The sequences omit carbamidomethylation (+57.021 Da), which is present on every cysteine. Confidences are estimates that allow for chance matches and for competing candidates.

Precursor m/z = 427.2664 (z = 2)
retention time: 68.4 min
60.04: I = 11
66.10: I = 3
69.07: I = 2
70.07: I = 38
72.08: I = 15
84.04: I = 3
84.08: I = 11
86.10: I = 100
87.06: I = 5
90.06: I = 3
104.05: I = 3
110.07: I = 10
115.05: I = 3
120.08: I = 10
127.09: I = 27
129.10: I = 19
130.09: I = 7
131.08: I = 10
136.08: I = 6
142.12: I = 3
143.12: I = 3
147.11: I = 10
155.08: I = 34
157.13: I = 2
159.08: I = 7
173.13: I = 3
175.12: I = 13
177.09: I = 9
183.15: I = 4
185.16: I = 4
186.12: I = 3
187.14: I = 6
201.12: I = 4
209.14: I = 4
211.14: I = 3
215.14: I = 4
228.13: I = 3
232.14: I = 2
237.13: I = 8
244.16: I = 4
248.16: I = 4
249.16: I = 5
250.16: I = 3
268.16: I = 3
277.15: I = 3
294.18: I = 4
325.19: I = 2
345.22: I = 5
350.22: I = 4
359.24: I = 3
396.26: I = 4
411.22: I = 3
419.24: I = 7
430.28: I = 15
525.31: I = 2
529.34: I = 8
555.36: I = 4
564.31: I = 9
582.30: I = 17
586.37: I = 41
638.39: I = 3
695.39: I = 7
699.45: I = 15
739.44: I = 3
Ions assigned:
mz,ion
175.12,y1
359.24,y3
430.28,y4
529.34,y5
586.37,y6
699.45,y7
155.08,b2
268.16,b3
325.19,b4
250.16,b3-H2O
127.09,a2
183.15,internal PL-CO
211.14,internal PL
228.13,internal GVA
70.07,imm. P
72.08,imm. V
86.10,imm. L/I
Leading candidate: GPLGVALAR, very strong
Modifications: none; Molecular formula: C38H68N12O10; Mass error: +0.1 ppm; Matched intensity: 55%; Backbone bonds with an ion: 6 of 8; From protein: Inactive phospholipase C-like protein 2 (Plcl2, Q8K394); Protein positions: 76-84; Species: Mus musculus; Precursor neutral mass: 852.518 Da; Stretches of unproven order: G1-P2, L7-A8

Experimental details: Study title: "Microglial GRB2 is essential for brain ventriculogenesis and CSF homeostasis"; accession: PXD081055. The origin of the sample is Mus musculus. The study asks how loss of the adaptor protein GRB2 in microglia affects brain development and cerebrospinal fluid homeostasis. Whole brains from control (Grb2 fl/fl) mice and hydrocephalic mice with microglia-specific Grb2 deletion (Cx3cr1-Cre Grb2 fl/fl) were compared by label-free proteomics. Sample conditions: material: whole brain; genotype: microglia-specific Grb2 knockout (Cx3cr1-Cre Grb2 fl/fl); health: hydrocephalus. Digestion protease: trypsin. MS2 spectra: HCD, acquired on Q Exactive Plus.